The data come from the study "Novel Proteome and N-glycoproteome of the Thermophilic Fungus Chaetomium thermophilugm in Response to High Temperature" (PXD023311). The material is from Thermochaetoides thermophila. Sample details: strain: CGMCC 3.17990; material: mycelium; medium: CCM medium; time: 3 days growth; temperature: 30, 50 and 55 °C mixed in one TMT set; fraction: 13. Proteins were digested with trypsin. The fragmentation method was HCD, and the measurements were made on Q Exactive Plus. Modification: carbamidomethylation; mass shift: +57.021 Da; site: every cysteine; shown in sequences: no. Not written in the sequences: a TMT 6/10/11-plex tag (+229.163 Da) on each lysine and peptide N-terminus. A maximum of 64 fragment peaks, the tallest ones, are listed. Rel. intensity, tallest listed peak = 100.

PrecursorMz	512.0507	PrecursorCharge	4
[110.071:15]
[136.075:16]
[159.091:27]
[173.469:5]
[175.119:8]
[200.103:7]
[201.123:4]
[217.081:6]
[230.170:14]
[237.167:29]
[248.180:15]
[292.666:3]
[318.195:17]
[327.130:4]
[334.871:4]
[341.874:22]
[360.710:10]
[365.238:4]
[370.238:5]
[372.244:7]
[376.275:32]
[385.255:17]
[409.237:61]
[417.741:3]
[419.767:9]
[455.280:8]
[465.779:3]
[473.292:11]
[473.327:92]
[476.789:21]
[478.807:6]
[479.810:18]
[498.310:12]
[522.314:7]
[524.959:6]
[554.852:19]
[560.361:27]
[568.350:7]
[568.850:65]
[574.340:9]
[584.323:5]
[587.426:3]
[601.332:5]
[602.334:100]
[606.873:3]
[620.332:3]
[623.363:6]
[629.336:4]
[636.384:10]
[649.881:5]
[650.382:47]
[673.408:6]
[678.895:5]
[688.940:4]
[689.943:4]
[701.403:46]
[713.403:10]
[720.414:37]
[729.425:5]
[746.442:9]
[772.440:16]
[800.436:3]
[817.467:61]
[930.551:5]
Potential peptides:
#1 KNHNAIYWSPK [confident]
Share of listed intensity explained: 43%; Bond coverage: 9 of 10; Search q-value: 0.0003; Source protein: Eukaryotic translation initiation factor 3 subunit B (PRT1, G0RXS6); Location: 522-532; Protein's organism: Chaetomium thermophilum
Annotated peaks: {"110.071": "H immonium", "136.075": "Y immonium", "159.091": "W immonium", "230.170": "cleaved tag", "237.167": "y(2) 2+", "318.195": "b(4) 3+", "341.874": "b(5) 3+", "376.275": "y(1)", "419.767": "b(3) 2+", "473.327": "y(2)", "476.789": "b(4) 2+", "524.959": "b(9) 3+", "560.361": "y(3)", "568.850": "b(6) 2+", "587.426": "b(1)", "650.382": "b(7) 2+", "746.442": "y(4)"}
Probable second peptide in the scan: AATEVAQTDLPPTHPIR, 4+, precursor 512.28. Ions: y(1) 175.119, b(2) 372.244, y(3) 385.255, b(3) 473.292, y(4) 522.314, b(4) 602.334, y(5) 623.363, b(5) 701.403, y(6) 720.414, b(6) 772.440, y(7) 817.467, y(8) 930.551